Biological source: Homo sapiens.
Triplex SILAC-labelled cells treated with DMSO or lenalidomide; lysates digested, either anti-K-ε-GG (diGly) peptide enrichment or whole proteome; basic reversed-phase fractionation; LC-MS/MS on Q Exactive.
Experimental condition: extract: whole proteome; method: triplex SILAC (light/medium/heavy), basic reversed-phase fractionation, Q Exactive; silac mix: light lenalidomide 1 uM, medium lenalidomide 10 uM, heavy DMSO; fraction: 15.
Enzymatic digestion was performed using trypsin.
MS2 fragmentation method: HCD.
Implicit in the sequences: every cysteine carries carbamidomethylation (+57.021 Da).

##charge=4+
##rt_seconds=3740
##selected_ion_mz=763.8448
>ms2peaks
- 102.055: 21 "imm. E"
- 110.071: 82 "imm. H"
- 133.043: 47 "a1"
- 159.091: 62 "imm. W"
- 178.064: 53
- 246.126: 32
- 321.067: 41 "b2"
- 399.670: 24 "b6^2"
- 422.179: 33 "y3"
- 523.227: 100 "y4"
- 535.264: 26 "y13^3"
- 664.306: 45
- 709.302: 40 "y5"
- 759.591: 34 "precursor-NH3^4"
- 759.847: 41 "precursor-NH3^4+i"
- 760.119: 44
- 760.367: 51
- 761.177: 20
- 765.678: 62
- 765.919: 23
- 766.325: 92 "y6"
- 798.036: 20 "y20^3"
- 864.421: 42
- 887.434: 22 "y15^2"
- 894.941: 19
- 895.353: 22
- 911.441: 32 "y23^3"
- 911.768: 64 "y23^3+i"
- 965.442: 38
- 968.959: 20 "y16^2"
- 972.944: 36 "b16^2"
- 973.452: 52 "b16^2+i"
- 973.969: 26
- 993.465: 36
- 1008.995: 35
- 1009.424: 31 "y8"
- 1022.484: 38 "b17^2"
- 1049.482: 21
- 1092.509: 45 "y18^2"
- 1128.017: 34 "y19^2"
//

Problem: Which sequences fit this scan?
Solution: CCLQVHASCYGIRPELVNEGWTCSR - secure, 99%

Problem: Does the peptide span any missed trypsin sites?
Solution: Missed sites: 0.

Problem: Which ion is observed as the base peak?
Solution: What appears at m/z 523.227 is y4, namely the last 4 residues (TCSR), charge 1+.